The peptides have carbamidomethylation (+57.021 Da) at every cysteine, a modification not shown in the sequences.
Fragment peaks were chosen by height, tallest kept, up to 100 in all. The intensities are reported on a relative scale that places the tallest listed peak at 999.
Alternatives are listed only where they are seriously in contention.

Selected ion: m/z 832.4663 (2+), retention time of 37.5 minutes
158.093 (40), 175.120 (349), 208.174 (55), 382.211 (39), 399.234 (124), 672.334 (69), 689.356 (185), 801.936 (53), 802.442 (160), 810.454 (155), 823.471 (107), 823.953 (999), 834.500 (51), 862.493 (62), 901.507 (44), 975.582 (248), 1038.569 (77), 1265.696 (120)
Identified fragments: [(175.120, "y1 +R"), (689.356, "y6"), (802.442, "y7 +L"), (901.507, "y8 +V"), (1038.569, "y9 +H"), (1265.696, "y11 +NL"), (399.234, "b3 +RLE"), (862.493, "b7"), (975.582, "b8 +L"), (158.093, "y1-NH3"), (672.334, "y6-NH3"), (382.211, "b3-NH3"), (834.500, "a7"), (823.471, "precursor-H2O^2"), (823.953, "precursor-NH3^2")]
Matches:
  RLENLHVLPTSQTR - 90%
Formula: C71H122N24O22
Theoretical neutral mass: 1662.9166 Da
Precursor mass error: +0.9 ppm
Backbone bonds with an ion: 6 of 13
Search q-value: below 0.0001
From protein: Septum site-determining protein MinD (Pden_4712, A1BB79)
Protein positions: 51-64
Neutral mass: 1662.918 Da
Stretches of unproven order: R1-E3, N4-L5, P9-T13

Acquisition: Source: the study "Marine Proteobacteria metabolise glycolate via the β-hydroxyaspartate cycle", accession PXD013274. Organism of origin: Paracoccus denitrificans PD1222. The sample: strain: PD1222; material: cells; time: mid-exponential phase; extract: SDS lysate, tryptic peptides (SP3). Digest: trypsin. Instrument | Q Exactive.